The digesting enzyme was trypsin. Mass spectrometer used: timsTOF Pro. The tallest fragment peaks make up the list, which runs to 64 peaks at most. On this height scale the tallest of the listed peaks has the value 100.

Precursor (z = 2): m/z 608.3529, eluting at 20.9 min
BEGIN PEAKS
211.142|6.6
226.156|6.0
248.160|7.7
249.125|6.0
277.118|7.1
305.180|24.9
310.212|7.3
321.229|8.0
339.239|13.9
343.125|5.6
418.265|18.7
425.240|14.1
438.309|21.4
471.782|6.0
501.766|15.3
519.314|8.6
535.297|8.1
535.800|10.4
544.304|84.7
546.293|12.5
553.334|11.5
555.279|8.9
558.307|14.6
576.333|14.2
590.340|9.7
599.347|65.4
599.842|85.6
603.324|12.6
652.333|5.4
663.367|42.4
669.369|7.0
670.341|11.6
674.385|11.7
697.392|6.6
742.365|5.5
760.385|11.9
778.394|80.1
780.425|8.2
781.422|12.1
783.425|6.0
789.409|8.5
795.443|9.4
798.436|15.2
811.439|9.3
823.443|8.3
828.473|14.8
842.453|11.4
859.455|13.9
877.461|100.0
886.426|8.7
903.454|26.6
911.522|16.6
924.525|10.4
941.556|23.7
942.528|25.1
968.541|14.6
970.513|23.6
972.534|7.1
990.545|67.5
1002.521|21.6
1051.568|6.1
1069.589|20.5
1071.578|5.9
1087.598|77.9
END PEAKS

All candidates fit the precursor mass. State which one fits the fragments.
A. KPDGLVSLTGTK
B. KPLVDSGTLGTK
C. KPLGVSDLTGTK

B; KPLVDSGTLGTK.

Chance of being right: 99%
Identified fragments: b2 at 226.156, y2 at 248.160, y3 at 305.180, internal PLV at 310.212, b3-18 at 321.229, b3 at 339.239, y4 at 418.265, internal PLVD at 425.240, b4 at 438.309, y5 at 519.314, b11^2 at 535.297, b11^2 13C at 535.800, y11^2 at 544.304, b5 at 553.334, y6 at 576.333, parent-18^2 at 599.347, parent-17^2 at 599.842, y7 at 663.367, b7 at 697.392, y8-18 at 760.385, y8 at 778.394, b8-18 at 780.425, b8 at 798.436, y9-18 at 859.455, y9 at 877.461, b9 at 911.522, b10 at 968.541, y10-18 at 972.534, y10 at 990.545, b11-18 at 1051.568, b11 at 1069.589, y11 at 1087.598